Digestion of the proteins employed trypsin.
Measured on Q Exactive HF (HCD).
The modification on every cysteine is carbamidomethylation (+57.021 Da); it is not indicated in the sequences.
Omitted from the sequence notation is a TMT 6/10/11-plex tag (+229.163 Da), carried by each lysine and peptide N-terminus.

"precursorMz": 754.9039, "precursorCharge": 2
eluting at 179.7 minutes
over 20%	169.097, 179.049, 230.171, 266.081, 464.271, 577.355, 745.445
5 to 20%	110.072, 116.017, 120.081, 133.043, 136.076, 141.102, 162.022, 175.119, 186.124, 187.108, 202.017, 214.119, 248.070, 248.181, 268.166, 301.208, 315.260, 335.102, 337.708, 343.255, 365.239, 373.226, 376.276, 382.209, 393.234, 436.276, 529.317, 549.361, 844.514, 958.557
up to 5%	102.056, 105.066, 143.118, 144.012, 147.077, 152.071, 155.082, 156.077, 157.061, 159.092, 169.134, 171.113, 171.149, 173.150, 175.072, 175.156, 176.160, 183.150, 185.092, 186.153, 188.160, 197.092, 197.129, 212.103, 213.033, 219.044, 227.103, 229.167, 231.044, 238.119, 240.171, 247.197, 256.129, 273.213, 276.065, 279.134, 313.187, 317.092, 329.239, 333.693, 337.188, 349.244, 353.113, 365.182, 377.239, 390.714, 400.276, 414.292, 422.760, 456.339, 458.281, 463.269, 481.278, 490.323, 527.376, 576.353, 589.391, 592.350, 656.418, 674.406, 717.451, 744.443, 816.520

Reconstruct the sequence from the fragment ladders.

Since the precursor at m/z 754.9039 has charge 2+, its neutral mass is 1507.793 Da.

Stepping through the y ions from the C-terminus, beginning from water plus a proton (19.018):
y1 179.049: +160.031 = C(+57.02)
y2 266.081: +87.032 = S
y3 353.113: +87.032 = S
Last y -> MH+ (whole peptide): 1155.69 = an unassigned stretch

Stepping through the b ions from the N-terminus, beginning from a proton (1.007):
b1 393.234: +392.227 = Y with the terminal +229.16
b2 464.271: +71.037 = A
b3 577.355: +113.084 = L/I
b4 674.406: +97.051 = P
b5 745.445: +71.039 = A
b6 844.514: +99.069 = V
b7 958.557: +114.043 = N

Between the cleavages of b 958.557 and y 353.113, by the precursor mass: 198.14 = a gap consistent with V + V

That gives YALPAVN<gap 198.14>SSC; these steps do not settle the rest. Each L may be isoleucine.

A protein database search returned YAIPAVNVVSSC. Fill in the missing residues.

VV accounts for the 198.14 gap (calc. 198.137).
Its calculated mass is 1507.791 Da, and the precursor gives 1507.793.

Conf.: near certain
Assigned peaks: y1+ = 179.049; y2+ = 266.081; y3+ = 353.113; b1+ = 393.234; b2+ = 464.271; b3+ = 577.355; b4+ = 674.406; b5+ = 745.445; b6+ = 844.514; b7+ = 958.557; y2-H2O+ = 248.070; y3-H2O+ = 335.102; a1+ = 365.239; a2+ = 436.276; a3+ = 549.361; a5+ = 717.451; a6+ = 816.520; internal PA-CO = 141.102; internal AV-CO = 143.118; internal SS-CO = 147.077; internal SS-H2O = 157.061; internal PA = 169.097; internal AV = 171.113; internal SS = 175.072; internal VN-CO = 186.124; internal VS = 187.108; internal VN = 214.119; internal PAV = 268.166; internal VNV = 313.187; internal PAVN = 382.209; internal PAVNV = 481.278; immonium C(cam) = 133.043; immonium Y = 136.076; intact tag = 230.171